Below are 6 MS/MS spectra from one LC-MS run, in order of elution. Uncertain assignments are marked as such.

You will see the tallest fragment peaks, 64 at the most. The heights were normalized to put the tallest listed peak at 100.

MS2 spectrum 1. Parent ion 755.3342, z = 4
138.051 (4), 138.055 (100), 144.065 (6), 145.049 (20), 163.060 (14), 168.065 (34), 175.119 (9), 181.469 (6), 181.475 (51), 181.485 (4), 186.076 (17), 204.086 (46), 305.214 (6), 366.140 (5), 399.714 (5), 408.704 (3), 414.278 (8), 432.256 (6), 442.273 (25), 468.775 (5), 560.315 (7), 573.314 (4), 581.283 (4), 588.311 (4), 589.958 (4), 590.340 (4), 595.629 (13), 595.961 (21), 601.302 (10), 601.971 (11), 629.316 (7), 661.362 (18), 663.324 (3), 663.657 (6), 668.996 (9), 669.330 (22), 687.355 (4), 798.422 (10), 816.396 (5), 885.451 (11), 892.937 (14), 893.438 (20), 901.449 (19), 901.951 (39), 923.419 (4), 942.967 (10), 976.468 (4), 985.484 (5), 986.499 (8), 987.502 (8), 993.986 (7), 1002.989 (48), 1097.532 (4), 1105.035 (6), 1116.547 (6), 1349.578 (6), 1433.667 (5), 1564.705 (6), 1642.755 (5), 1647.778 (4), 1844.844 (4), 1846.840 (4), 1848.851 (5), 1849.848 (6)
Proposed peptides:
1) [+304.2071]-HMN[+1216.4229]ETSHTQGSLR: 0.90
Peak annotations:
138.051 4 ?
138.055 100 HexNAc fragment oxonium
144.065 6 HexNAc fragment oxonium
145.049 20 ?
163.060 14 ?
168.065 34 HexNAc-2H2O oxonium
175.119 9 y1
181.469 6 ?
181.475 51 ?
181.485 4 ?
186.076 17 HexNAc-H2O oxonium
204.086 46 HexNAc oxonium
305.214 6 whole tag
366.140 5 HexHexNAc oxonium
399.714 5 y7^2
408.704 3 b4^2
414.278 8 a1
432.256 6 y4
442.273 25 b1
468.775 5 ?
560.315 7 y5
573.314 4 b2
581.283 4 ?
588.311 4 ?
589.958 4 ?
590.340 4 ?
595.629 13 ?
595.961 21 ?
601.302 10 Y0^3
601.971 11 ?
629.316 7 ?
661.362 18 y6
663.324 3 ?
663.657 6 ?
668.996 9 Y1^3
669.330 22 ?
687.355 4 b3
798.422 10 y7
816.396 5 b4
885.451 11 y8
892.937 14 ?
893.438 20 ?
901.449 19 Y0^2
901.951 39 Y0^2 M+1
923.419 4 ?
942.967 10 ?
976.468 4 ?
985.484 5 ?
986.499 8 y9
987.502 8 y9 M+1
993.986 7 ?
1002.989 48 Y1^2
1097.532 4 y10-H2O
1105.035 6 ?
1116.547 6 ?
1349.578 6 ?
1433.667 5 ?
1564.705 6 ?
1642.755 5 ?
1647.778 4 ?
1844.844 4 ?
1846.840 4 ?
1848.851 5 ?
1849.848 6 ?

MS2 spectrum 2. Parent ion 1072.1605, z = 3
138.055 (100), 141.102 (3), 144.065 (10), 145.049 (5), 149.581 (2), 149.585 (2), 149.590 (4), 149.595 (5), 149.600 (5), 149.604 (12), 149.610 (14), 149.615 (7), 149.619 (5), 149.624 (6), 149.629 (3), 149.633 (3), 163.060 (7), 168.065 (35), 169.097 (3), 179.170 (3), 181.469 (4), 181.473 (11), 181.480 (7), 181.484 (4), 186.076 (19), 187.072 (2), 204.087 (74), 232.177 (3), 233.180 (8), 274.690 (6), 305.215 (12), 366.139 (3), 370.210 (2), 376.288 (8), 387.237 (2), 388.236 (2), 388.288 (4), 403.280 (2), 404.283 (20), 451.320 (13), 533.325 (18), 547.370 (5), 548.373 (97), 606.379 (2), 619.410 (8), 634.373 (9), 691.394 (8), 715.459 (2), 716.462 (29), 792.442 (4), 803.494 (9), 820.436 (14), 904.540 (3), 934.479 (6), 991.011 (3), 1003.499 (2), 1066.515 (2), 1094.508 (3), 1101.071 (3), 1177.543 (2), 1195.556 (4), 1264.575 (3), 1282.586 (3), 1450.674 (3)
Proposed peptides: unidentified

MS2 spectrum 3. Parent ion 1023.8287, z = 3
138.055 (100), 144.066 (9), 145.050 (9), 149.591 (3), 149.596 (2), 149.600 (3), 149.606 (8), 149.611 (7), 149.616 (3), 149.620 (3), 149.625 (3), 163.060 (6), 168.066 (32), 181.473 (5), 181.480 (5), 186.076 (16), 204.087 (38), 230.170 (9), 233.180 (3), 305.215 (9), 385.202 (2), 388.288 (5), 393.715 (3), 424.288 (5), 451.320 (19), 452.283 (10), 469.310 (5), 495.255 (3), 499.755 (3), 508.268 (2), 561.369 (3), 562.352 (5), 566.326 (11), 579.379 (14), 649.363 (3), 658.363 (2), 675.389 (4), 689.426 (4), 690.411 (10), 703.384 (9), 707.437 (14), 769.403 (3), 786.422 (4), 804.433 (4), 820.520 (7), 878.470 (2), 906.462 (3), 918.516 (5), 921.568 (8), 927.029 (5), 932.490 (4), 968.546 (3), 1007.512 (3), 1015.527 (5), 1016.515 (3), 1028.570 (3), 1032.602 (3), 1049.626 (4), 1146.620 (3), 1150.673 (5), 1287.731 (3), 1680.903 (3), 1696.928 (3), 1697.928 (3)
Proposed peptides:
1) [+304.2071]-FNHTQTIQQK[+304.2071] with an N-glycan of about 1216 Da, composition not settled: 0.90
Peak annotations:
138.055 100 HexNAc fragment oxonium
144.066 9 HexNAc fragment oxonium
145.050 9 ?
149.591 3 ?
149.596 2 ?
149.600 3 ?
149.606 8 ?
149.611 7 ?
149.616 3 ?
149.620 3 ?
149.625 3 ?
163.060 6 ?
168.066 32 HexNAc-2H2O oxonium
181.473 5 ?
181.480 5 ?
186.076 16 HexNAc-H2O oxonium
204.087 38 HexNAc oxonium
230.170 9 ?
233.180 3 ?
305.215 9 whole tag
385.202 2 ?
388.288 5 ?
393.715 3 b4-H2O^2
424.288 5 a1
451.320 19 y1
452.283 10 b1
469.310 5 ?
495.255 3 ?
499.755 3 ?
508.268 2 b6-H2O^2
561.369 3 y2-H2O
562.352 5 y2-NH3
566.326 11 b2
579.379 14 y2
649.363 3 ?
658.363 2 ?
675.389 4 a3
689.426 4 y3-H2O
690.411 10 y3-NH3
703.384 9 b3
707.437 14 y3
769.403 3 ?
786.422 4 b4-H2O
804.433 4 b4
820.520 7 y4
878.470 2 ?
906.462 3 ?
918.516 5 ?
921.568 8 y5
927.029 5 Y0^2
932.490 4 b5
968.546 3 ?
1007.512 3 ?
1015.527 5 b6-H2O
1016.515 3 b6-NH3
1028.570 3 Y1^2
1032.602 3 y6-NH3
1049.626 4 y6
1146.620 3 b7
1150.673 5 y7
1287.731 3 y8
1680.903 3 ?
1696.928 3 ?
1697.928 3 ?

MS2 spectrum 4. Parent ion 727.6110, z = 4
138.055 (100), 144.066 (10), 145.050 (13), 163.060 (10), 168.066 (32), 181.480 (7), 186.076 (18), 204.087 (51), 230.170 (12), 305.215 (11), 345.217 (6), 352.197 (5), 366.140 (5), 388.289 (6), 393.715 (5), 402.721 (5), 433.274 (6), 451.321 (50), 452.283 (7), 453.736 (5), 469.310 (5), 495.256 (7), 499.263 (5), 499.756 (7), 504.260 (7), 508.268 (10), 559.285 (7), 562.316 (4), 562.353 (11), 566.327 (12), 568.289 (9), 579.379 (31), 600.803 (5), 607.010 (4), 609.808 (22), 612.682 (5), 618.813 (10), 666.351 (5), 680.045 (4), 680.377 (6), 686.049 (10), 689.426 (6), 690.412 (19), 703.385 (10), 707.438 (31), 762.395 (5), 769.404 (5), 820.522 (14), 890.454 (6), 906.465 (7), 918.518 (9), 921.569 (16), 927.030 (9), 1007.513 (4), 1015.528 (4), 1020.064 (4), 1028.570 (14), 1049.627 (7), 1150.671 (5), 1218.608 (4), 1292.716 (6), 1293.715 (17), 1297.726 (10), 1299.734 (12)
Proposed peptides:
1) [+304.2071]-FN[+1054.3700]HTQTIQQK[+304.2071]: 0.90
Peak annotations:
138.055 100 HexNAc fragment oxonium
144.066 10 HexNAc fragment oxonium
145.050 13 ?
163.060 10 ?
168.066 32 HexNAc-2H2O oxonium
181.480 7 ?
186.076 18 HexNAc-H2O oxonium
204.087 51 HexNAc oxonium
230.170 12 ?
305.215 11 whole tag
345.217 6 ?
352.197 5 b3^2
366.140 5 HexHexNAc oxonium
388.289 6 ?
393.715 5 b4-H2O^2
402.721 5 b4^2
433.274 6 ?
451.321 50 y1
452.283 7 b1
453.736 5 ?
469.310 5 ?
495.256 7 ?
499.263 5 ?
499.756 7 ?
504.260 7 ?
508.268 10 b6-H2O^2
559.285 7 ?
562.316 4 ?
562.353 11 y2-NH3
566.327 12 b2
568.289 9 ?
579.379 31 y2
600.803 5 ?
607.010 4 ?
609.808 22 ?
612.682 5 ?
618.813 10 ?
666.351 5 ?
680.045 4 ?
680.377 6 ?
686.049 10 Y1^3
689.426 6 y3-H2O
690.412 19 y3-NH3
703.385 10 b3
707.438 31 y3
762.395 5 ?
769.404 5 ?
820.522 14 y4
890.454 6 ?
906.465 7 ?
918.518 9 ?
921.569 16 y5
927.030 9 Y0^2
1007.513 4 ?
1015.528 4 b6-H2O
1020.064 4 ?
1028.570 14 Y1^2
1049.627 7 y6
1150.671 5 y7
1218.608 4 ?
1292.716 6 ?
1293.715 17 ?
1297.726 10 ?
1299.734 12 ?

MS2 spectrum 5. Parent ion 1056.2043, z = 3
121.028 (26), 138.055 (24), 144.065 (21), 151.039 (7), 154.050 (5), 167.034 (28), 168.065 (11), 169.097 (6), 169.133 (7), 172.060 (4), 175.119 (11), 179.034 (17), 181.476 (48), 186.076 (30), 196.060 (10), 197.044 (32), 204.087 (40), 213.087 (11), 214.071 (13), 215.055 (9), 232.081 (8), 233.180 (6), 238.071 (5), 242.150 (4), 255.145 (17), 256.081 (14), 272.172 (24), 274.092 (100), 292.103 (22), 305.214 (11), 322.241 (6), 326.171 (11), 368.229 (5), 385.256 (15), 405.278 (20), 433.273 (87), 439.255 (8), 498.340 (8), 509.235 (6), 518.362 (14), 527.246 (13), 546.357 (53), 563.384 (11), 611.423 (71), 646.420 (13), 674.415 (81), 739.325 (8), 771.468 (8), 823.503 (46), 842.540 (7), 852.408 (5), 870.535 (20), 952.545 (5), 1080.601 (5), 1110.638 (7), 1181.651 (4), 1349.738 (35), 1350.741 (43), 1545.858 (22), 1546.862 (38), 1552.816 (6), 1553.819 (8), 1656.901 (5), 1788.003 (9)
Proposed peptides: none found

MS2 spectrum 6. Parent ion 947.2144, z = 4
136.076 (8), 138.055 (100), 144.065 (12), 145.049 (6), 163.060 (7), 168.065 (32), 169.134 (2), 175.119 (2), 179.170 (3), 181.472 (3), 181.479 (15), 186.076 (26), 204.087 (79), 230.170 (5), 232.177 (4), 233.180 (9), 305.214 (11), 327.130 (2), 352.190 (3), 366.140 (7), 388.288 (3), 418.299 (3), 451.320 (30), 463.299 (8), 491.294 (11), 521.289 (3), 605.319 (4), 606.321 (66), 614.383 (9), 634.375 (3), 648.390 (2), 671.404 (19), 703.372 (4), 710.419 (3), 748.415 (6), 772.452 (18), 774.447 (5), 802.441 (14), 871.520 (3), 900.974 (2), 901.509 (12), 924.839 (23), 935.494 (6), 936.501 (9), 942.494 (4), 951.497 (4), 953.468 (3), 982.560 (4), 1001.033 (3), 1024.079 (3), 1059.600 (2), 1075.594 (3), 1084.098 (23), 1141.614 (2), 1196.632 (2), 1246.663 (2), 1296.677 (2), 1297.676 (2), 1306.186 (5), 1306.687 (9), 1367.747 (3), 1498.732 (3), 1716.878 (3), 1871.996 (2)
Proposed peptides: not identified

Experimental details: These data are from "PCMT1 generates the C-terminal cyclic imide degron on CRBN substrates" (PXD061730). Species listed for the study: Homo sapiens and Mus musculus. Sample details: run type: fraction series; material: hippocampus; tmt channels: wild type and Crbn knockout mice (4 each); fraction: 14. The digestion used trypsin. Fragmentation was carried out by HCD, with Orbitrap Eclipse as the instrument.